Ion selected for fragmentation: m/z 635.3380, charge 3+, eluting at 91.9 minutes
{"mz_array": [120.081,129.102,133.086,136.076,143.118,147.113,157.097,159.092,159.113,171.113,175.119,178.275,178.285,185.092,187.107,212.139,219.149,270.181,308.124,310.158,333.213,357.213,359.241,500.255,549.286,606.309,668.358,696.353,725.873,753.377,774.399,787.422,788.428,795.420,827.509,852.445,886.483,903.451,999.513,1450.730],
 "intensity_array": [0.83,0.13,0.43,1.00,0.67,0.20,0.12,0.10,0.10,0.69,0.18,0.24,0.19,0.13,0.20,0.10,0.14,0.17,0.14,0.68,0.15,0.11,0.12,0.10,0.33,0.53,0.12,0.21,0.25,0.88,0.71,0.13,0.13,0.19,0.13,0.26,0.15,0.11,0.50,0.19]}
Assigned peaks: 147.113 (y1), 333.213 (y3), 549.286 (y5), 606.309 (y6), 753.377 (y7), 852.445 (y8), 999.513 (y9), 500.255 (y9²⁺), 1450.730 (y11), 725.873 (y11²⁺), 774.399 (y12²⁺), 171.113 (b2), 270.181 (b3), 357.213 (b4), 129.102 (y1-H2O), 143.118 (a2), 157.097 (int(SP-CO)), 159.113 (int(VS-CO)), 185.092 (int(SP)), 187.107 (int(VS)), 696.353 (int(PPK(+226.08)F)), 795.420 (int(PPK(+226.08)FV)), 120.081 (immonium F)
Hits:
* AVVSPPK(+226.08)FVFGSESVK: 90%
Elemental formula: C89H138N20O24S; Precursor error: +0.4 ppm; Cleavages seen: 11 of 15; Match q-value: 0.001; Protein: E3 SUMO-protein ligase RanBP2 (Ranbp2, Q9ERU9); Location: 2345-2360; Species: Mus musculus; Residues whose order the peaks leave open: A1-V2, P6-K7, S12-E13, S14-V15

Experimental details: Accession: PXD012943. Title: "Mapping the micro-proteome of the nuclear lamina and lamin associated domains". The biological material was derived from Mus musculus. Enzyme used for proteolysis: trypsin. Instrument used: LTQ Orbitrap. Fragmentation used: HCD.